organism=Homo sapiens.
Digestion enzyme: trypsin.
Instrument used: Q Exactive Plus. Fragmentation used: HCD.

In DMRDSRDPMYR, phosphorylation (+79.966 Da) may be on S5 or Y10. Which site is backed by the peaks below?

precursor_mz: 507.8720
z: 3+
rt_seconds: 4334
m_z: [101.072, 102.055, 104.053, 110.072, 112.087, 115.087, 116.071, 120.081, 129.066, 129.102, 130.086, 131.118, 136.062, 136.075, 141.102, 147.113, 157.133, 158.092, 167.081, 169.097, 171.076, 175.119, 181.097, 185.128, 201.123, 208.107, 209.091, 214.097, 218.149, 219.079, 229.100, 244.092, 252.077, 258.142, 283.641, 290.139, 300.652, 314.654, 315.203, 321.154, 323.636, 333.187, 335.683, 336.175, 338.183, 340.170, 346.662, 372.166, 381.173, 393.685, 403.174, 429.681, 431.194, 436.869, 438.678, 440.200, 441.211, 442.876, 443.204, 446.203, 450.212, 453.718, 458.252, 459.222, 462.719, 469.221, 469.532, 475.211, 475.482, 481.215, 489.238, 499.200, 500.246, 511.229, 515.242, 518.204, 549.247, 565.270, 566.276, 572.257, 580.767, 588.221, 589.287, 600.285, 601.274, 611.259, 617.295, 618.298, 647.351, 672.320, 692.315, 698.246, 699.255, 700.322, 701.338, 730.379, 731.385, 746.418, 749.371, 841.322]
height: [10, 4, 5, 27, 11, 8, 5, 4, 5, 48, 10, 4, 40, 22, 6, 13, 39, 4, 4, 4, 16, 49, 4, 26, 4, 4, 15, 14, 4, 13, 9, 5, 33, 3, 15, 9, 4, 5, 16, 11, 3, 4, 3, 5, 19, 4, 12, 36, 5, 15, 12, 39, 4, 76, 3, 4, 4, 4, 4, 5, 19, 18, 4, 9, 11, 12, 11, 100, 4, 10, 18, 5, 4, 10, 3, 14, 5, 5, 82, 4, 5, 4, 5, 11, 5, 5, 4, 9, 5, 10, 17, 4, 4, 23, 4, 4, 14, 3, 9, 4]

The modification lies on S5, hence DMRDS[Phospho]RDPMYR. S5, not Y10, is consistent with y4 2+ at 283.641, y2 at 338.183 and y4 at 566.276.

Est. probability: 99%
What each peak is: 104.053 = imm(M), 112.087 = imm(R-NH3), 136.075 = imm(Y), 158.092 = y1-NH3, 175.119 = y1, 219.079 = a2, 283.641 = y4 2+, 321.154 = y2-NH3, 338.183 = y2, 372.166 = b6-H3PO4 2+, 403.174 = b3, 429.681 = b7-H3PO4 2+, 453.718 = y7-H3PO4 2+, 469.221 = y3, 475.211 = precursor-H3PO4 3+, 511.229 = y8-H3PO4 2+, 518.204 = b4, 549.247 = y4-NH3, 566.276 = y4, 589.287 = y9-H3PO4 2+